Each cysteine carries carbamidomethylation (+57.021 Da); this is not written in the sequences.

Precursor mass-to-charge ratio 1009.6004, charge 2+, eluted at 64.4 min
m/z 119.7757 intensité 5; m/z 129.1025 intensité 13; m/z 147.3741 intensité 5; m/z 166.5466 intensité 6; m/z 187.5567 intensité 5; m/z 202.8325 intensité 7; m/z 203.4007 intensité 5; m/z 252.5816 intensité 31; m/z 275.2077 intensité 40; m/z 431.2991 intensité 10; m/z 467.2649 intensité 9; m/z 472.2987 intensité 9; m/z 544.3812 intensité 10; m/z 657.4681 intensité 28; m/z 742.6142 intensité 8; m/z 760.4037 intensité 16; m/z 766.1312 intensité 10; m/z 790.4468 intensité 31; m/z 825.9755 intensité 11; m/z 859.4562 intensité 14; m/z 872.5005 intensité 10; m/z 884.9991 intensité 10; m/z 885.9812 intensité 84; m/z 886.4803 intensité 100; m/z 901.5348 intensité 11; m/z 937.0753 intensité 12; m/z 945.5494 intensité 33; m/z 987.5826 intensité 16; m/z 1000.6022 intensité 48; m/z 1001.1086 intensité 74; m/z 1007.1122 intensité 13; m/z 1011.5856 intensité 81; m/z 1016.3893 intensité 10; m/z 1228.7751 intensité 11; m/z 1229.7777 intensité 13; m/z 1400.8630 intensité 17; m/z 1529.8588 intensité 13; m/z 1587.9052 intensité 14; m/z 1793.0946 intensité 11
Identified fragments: 275.2077 y2 +KK; 431.2991 y4 +GV; 544.3812 y5 +L; 657.4681 y6 +I; 901.5348 y8 +ED; 1228.7751 y11 +TLI; 1400.8630 y13 +TA; 945.5494 y17 2+; 790.4468 b7; 1587.9052 b14; 872.5005 b16 2+ +GV; 129.1025 y1-H2O; 472.2987 b4-H2O; 1000.6022 precursor-H2O 2+; 1001.1086 precursor-H2O 2+ iso1; 1229.7777 y11 iso1
Call: KTFLQTATLIEDILGVKK
P(correct): 90%
Not ruled out: none
PTMs: none
Protein match: Short transient receptor potential channel 4-associated protein (TRPC4AP, Q8TEL6)
Species: Homo sapiens
Order taken from the database: T2-Q5, T6-A7, T8-I10, E11-D12, G15-V16

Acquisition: This sample is of Homo sapiens origin. The peptides come from proteins digested with trypsin. Acquired with HCD fragmentation.